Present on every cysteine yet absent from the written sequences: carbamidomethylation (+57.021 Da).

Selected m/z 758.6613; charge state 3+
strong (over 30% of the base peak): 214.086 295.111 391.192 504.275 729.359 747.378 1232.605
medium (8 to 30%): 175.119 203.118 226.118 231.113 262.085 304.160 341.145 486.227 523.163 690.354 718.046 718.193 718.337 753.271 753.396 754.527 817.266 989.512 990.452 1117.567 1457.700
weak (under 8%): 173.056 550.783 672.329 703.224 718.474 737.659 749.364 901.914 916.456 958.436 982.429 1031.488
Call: FM[Oxidation]CTM[Oxidation]NPQDQK[GG]GWISER (confidence 99%)
PTMs: oxidation on M2, oxidation on M5 and a diglycine remnant of ubiquitin on K11
Theoretical neutral mass: 2272.9664 Da
Precursor error: -1.9 ppm
Protein: E3 ubiquitin-protein ligase RNF213 (Rnf213, E9Q555)
Position in protein: 1286-1302
Taxon: Mus musculus
Order not shown by the fragments: F1-M2, C3-M5, P7-Q8
Fragment matches: y6 (747.378); y11^2+ (729.359); y3 (391.192); y4 (504.275); b2 (295.111); y9 (1232.605); y11 (1457.700); y7 (989.512); y1 (175.119); y8 (1117.567); y5 (690.354); int(CTM[Oxidation]N) (523.163); int(PQD) (341.145); b2-CH4SO (231.113); b6 (817.266); int(PQ) (226.118); int(CT) (262.085); y2 (304.160); b6-CH4SO (753.271); int(DQK[GG]) (486.227); y8-NH3^2+ (550.783); y14-NH3^2+ (901.914); b5 (703.224)

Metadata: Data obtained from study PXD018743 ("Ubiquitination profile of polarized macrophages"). Organism: Mus musculus. Conditions of this sample: material: macrophages; treatment: interleukin-4; extract: K-ε-GG ubiquitin remnant peptide enrichment. Protease: trypsin. Acquired on Q Exactive with HCD.